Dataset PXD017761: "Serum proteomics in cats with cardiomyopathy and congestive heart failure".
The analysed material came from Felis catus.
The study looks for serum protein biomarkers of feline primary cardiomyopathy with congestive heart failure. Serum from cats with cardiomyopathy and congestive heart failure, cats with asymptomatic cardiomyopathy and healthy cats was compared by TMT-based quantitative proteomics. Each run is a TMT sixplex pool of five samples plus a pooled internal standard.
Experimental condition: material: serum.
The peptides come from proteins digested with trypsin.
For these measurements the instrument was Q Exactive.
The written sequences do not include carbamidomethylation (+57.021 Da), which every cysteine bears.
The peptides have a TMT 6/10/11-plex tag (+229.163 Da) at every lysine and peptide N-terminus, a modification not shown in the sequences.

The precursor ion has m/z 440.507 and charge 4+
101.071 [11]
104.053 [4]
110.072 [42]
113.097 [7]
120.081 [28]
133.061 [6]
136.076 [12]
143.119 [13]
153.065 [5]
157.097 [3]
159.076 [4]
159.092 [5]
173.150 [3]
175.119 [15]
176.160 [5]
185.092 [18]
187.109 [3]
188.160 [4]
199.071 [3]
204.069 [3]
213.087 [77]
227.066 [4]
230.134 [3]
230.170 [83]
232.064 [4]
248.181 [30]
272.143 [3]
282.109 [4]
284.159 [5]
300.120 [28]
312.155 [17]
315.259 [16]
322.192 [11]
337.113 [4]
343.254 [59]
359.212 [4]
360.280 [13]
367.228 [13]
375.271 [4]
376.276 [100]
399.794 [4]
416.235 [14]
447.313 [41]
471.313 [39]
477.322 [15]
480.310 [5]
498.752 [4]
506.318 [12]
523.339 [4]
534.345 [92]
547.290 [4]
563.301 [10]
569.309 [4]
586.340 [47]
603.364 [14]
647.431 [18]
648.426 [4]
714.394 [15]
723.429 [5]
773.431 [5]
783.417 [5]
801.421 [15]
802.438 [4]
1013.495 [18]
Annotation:
y1	376.276
y2	447.313
y3	534.345
y4	647.431
b1	343.254
b2	471.313
b3	586.340
b4	714.394
b3-NH3	569.309
b5-H2O	783.417
a1	315.259
int. SP-CO	157.097
int. SA	159.076
int. SP	185.092
int. PD	213.087
int. SPD-H2O	282.109
int. SPD	300.120
int. PDV	312.155
Q immonium	101.071
intact tag	230.170
Candidate: LQDQSPDVLSAK
Match probability: 99%
Calculated monoisotopic mass: 1757.9929 Da
Bonds covered: 8 of 11
Protein's organism: Felis catus
Neutral mass: 1757.999 Da